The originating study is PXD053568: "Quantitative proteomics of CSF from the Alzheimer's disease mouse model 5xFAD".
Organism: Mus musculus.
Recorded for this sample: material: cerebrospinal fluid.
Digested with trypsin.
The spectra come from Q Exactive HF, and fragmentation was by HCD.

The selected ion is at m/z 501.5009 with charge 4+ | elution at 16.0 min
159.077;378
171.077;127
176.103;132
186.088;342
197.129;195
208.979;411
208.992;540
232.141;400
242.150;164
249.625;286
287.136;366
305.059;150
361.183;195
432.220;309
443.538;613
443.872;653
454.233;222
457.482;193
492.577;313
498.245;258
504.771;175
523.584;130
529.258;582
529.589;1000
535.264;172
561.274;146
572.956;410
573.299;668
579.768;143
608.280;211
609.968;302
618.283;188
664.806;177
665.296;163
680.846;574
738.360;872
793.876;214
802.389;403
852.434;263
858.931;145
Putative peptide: TGQLQDSQHRPSAVHEGR
Estimated probability: 0.99
Also possible: nothing close
Modifications: none
Calculated monoisotopic mass: 2001.9729 Da
Backbone bonds with an ion: 11 of 17
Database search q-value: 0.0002
Measured neutral mass: 2001.974 Da
Residues whose order the peaks leave open: T1-G2, S7-Q8, P11-V14, G17-R18
Marked peaks: y(2) (232.141); y(3) (361.183); y(4) (498.245); y(4)^2 (249.625); y(8) (852.434); y(9)^2 (504.771); y(10)^2 (573.299); y(12)^2 (680.846); y(12)^3 (454.233); y(13)^2 (738.360); y(13)^3 (492.577); y(14)^2 (802.389); y(14)^3 (535.264); y(15)^2 (858.931); y(15)^3 (572.956); b(2) (159.077); b(3) (287.136); y(14)-17^2 (793.876); internal GQ (186.088); internal QL (242.150)